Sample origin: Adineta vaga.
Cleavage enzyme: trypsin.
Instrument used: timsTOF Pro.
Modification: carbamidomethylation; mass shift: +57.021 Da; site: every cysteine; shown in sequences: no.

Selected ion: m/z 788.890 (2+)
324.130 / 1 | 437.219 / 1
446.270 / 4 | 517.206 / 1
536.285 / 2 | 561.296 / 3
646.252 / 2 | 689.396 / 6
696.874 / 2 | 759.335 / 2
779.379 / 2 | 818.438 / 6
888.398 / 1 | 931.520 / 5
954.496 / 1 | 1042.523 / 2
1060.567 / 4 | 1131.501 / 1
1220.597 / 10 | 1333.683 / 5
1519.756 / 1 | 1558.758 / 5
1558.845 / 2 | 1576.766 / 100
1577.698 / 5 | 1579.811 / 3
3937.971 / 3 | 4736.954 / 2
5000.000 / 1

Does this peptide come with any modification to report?
The answer is no.

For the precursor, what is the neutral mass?
The calculation (m/z − 1.00728) × 2 returns 1575.765 Da.

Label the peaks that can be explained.
446.270 y4; 561.296 y5; 689.396 y6; 818.438 y7; 931.520 y8; 1060.567 y9; 1220.597 y10; 1333.683 y11; 1519.756 y13; 517.206 b5; 646.252 b6; 759.335 b7; 1131.501 b10; 1576.766 precursor

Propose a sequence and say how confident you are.
GGEICEIEKDGTIR
Match confidence: very strong